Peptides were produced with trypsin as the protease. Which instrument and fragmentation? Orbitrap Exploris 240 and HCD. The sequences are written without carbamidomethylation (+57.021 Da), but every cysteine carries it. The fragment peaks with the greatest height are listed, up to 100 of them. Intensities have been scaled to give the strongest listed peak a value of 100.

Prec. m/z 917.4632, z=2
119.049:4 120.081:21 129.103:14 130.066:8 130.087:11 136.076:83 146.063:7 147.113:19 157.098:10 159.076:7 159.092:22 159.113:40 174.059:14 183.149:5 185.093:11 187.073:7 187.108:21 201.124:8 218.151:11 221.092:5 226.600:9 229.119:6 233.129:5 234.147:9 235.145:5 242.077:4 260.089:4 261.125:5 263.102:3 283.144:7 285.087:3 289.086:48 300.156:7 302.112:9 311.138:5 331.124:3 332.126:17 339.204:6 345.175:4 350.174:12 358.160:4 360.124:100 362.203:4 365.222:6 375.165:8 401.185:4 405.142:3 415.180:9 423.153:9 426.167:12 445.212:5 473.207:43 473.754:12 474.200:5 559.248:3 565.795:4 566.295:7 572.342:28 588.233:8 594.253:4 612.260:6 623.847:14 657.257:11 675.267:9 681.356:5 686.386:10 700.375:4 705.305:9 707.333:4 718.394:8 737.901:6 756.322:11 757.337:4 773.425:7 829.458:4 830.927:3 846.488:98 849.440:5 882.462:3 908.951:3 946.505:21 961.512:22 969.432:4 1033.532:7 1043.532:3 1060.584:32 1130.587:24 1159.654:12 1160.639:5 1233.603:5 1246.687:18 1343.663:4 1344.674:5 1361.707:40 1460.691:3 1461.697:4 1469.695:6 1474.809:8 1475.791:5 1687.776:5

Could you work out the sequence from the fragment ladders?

Precursor m/z 917.4632, charge 2+, neutral mass 1832.912 Da.

Start at 19.018 (water plus a proton) and follow the y series from the C-terminus:
y1 147.113: +128.095 = K
y2 218.151: +71.038 = A
y3 365.222: +147.071 = F
y? 846.488: +481.266 = an unassigned stretch
y? 961.512: +115.024 = D
y? 1060.584: +99.072 = V
y? 1159.654: +99.070 = V
y? 1246.687: +87.033 = S
y? 1361.707: +115.020 = D
y? 1474.809: +113.102 = L/I
Last y -> MH+ (whole peptide): 359.11 = an unassigned stretch

b series (read from the N-terminus; start 1.007, a proton):
b1 174.059: +173.052 = M with the terminal +42.01
b2 289.086: +115.027 = D
b3 360.124: +71.038 = A
b4 473.207: +113.083 = L/I
b5 588.233: +115.026 = D
b6 675.267: +87.034 = S
b? 1469.695: +794.428 = an unassigned stretch
Taking water and the last b ion from MH+ leaves 346.21 = an unassigned stretch

The steps fix [Acetyl]-MDALDSVVD<gap 481.266>FAK, where a mass stands for residues that they leave open. Read L as L or I.

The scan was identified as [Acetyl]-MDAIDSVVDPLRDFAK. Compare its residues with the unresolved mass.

PLRD accounts for the 481.266 gap (calc. 481.265).
Total: 1832.898 Da calculated, 1832.912 Da from the precursor.

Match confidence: near certain, 99%
Ion assignments: 147.113 y1+, 218.151 y2+, 365.222 y3+, 846.488 y7+, 961.512 y8+, 1060.584 y9+, 1159.654 y10+, 1246.687 y11+, 623.847 y11++, 1361.707 y12+, 681.356 y12++, 1474.809 y13+, 737.901 y13++, 773.425 y14++, 830.927 y15++, 174.059 b1+, 289.086 b2+, 360.124 b3+, 473.207 b4+, 588.233 b5+, 675.267 b6+, 1469.695 b13+, 129.103 y1-H2O+, 130.087 y1-NH3+, 201.124 y2-NH3+, 829.458 y7-NH3+, 1344.674 y12-NH3+, 657.257 b6-H2O+, 756.322 b7-H2O+, 146.063 a1+, 332.126 a3+, 445.212 a4+, 908.951 precursor-NH3++, 159.076 internal DA-CO, 187.073 internal DA, 229.119 internal ID, 263.102 internal DF, 300.156 internal DAI, 120.081 immonium F
Likely interfering peptide: SVYFDLEDLGNTTGQWDVYGSDAPSPYNPLQSK (4+), giving 187.108 b2+, 234.147 y2+, 350.174 b3+, 362.203 y3+, 572.342 y5+, 686.386 y6+, 946.505 y8+, 1033.532 y9+, 1130.587 y10+